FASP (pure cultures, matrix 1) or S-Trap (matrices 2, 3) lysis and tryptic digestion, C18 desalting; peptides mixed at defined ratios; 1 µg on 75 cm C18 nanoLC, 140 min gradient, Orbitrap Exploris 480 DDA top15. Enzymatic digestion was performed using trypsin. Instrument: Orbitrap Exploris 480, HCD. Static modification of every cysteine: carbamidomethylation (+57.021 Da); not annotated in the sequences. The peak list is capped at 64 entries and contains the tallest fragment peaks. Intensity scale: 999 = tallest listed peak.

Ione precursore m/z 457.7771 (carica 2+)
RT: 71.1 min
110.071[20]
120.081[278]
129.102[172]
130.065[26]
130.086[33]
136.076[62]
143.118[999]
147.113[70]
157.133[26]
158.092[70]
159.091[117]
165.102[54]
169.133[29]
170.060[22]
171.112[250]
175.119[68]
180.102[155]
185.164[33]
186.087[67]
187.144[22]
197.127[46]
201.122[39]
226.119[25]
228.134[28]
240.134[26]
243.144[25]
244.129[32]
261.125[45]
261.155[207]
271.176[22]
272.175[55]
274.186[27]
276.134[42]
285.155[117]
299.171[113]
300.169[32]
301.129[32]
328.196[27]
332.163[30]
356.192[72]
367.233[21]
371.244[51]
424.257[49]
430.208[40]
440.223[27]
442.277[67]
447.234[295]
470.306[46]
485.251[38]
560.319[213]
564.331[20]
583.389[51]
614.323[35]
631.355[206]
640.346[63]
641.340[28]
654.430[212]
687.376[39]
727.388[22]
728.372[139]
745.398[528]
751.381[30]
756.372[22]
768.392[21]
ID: LM(+15.99)ALVPVR (good, 90%)
Formula: C41H75N11O10S
Calculated monoisotopic mass: 913.5419 Da
Error: -2.5 ppm
Share of listed intensity explained: 11%
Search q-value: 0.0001
Neutral mass: 913.540 Da
Residues whose order the peaks leave open: L1-M2
Peaks accounted for:
110.071[20] ?
120.081[278] ?
129.102[172] ?
130.065[26] ?
130.086[33] ?
136.076[62] ?
143.118[999] ?
147.113[70] ?
157.133[26] ?
158.092[70] y1-NH3+
159.091[117] ?
165.102[54] ?
169.133[29] ?
170.060[22] ?
171.112[250] ?
175.119[68] y1+
180.102[155] ?
185.164[33] ?
186.087[67] ?
187.144[22] ?
197.127[46] b2-CH4SO+
201.122[39] ?
226.119[25] ?
228.134[28] ?
240.134[26] ?
243.144[25] ?
244.129[32] ?
261.125[45] b2+
261.155[207] ?
271.176[22] ?
272.175[55] ?
274.186[27] y2+
276.134[42] ?
285.155[117] ?
299.171[113] ?
300.169[32] ?
301.129[32] ?
328.196[27] ?
332.163[30] b3+
356.192[72] ?
367.233[21] ?
371.244[51] y3+
424.257[49] ?
430.208[40] ?
440.223[27] ?
442.277[67] ?
447.234[295] ?
470.306[46] y4+
485.251[38] ?
560.319[213] ?
564.331[20] ?
583.389[51] y5+
614.323[35] ?
631.355[206] ?
640.346[63] ?
641.340[28] ?
654.430[212] y6+
687.376[39] ?
727.388[22] ?
728.372[139] ?
745.398[528] ?
751.381[30] ?
756.372[22] ?
768.392[21] ?
Probably mixed in: GLNALWNK, 2+, precursor 458.26. Ions: y1+ 147.11; b2+ 171.11; y2+ 261.16; b3+ 285.16; b4+ 356.19; y3+ 447.23; y4+ 560.32; y5+ 631.36; y6+ 745.40